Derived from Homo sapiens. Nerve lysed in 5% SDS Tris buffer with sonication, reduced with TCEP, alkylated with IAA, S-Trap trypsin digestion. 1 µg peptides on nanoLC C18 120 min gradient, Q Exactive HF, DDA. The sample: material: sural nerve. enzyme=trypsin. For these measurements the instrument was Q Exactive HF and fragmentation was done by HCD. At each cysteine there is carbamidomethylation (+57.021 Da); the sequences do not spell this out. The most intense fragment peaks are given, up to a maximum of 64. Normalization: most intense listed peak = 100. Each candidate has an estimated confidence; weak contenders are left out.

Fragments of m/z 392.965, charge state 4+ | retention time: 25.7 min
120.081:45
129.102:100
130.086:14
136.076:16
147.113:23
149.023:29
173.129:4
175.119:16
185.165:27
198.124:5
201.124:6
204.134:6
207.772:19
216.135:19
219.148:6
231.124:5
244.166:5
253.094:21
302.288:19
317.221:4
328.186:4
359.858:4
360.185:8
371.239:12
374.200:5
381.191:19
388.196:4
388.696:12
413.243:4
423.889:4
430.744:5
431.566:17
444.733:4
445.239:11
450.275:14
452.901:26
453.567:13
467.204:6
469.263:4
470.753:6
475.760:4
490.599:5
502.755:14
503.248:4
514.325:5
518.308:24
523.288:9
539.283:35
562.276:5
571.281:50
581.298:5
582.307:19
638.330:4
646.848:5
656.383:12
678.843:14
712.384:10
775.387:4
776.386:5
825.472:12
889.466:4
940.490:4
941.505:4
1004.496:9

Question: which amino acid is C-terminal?
Arginine, symbol R.

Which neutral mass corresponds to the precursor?
1567.831 Da, which is the difference m/z − 1.00728 multiplied by 4.

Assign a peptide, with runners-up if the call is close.
VISKHDLGHFM(ox)LR
Conf.: very strong
Competing matches: -

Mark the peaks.
571.281 (y9^2) | 120.081 (immonium F) | 539.283 (y9-CH4SO^2) | 185.165 (a2) | 452.901 (y11^3) | 518.308 (y4-CH4SO) | 381.191 (y9^3) | 582.307 (y4) | 175.119 (y1) | 502.755 (y8^2) | 678.843 (y11^2) | 825.472 (y7-CH4SO) | 388.696 (y6^2) | 371.239 (y3-CH4SO) | 445.239 (y7^2) | 712.384 (y6-CH4SO) | 1004.496 (y8) | 360.185 (y5^2) | 470.753 (y8-CH4SO^2) | 490.599 (y12^3) | 646.848 (y11-CH4SO^2) | 776.386 (y6) | 562.276 (y9-H2O^2) | 423.889 (y10^3) | 328.186 (y5-CH4SO^2) | 889.466 (y7)